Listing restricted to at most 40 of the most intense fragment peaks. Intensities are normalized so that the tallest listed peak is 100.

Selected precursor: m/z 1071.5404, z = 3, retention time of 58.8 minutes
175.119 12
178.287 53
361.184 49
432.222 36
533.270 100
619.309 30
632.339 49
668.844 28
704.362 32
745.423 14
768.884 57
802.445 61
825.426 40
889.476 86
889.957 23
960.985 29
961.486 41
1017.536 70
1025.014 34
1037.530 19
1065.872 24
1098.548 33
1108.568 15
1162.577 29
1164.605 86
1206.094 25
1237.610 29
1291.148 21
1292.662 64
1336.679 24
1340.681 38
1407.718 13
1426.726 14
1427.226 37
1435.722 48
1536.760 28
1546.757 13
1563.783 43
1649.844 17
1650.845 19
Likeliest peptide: KHEIISEAEAEVAEIQE[Methyl]QFQSGLVTAGER, fairly high
Modifications: methylation on E17
Mass error: -0.1 ppm
Taxon: Escherichia coli
Order not fixed by the main ion series: K1-E9, G27-E28
Annotated peaks:
| m/z | ion |
|---|---|
| 175.119 | y1 |
| 361.184 | y3 |
| 432.222 | y4 |
| 533.270 | y5 |
| 619.309 | b11^2+ |
| 632.339 | y6 |
| 668.844 | b12^2+ |
| 704.362 | b13^2+ |
| 745.423 | y7 |
| 768.884 | b14^2+ |
| 802.445 | y8 |
| 825.426 | b15^2+ |
| 889.476 | y9 |
| 960.985 | b17^2+ |
| 961.486 | b17^2+ isotope |
| 1017.536 | y10 |
| 1025.014 | b18^2+ |
| 1037.530 | b9 |
| 1065.872 | prec-17^3+ |
| 1098.548 | b19^2+ |
| 1108.568 | b10 |
| 1162.577 | b20^2+ |
| 1164.605 | y11 |
| 1206.094 | b21^2+ |
| 1237.610 | b11 |
| 1291.148 | b23^2+ |
| 1292.662 | y12 |
| 1336.679 | b12 |
| 1340.681 | b24^2+ |
| 1407.718 | b13 |
| 1426.726 | b26^2+ |
| 1427.226 | b26^2+ isotope |
| 1435.722 | y13 |
| 1536.760 | b14 |
| 1546.757 | y14-17 |
| 1563.783 | y14 |
| 1649.844 | b15 |
| 1650.845 | b15 isotope |

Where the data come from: The biological source of the sample is Escherichia coli. Digestion enzyme: trypsin. The peptide ions were fragmented by HCD; the mass spectrometer was Orbitrap Fusion Lumos.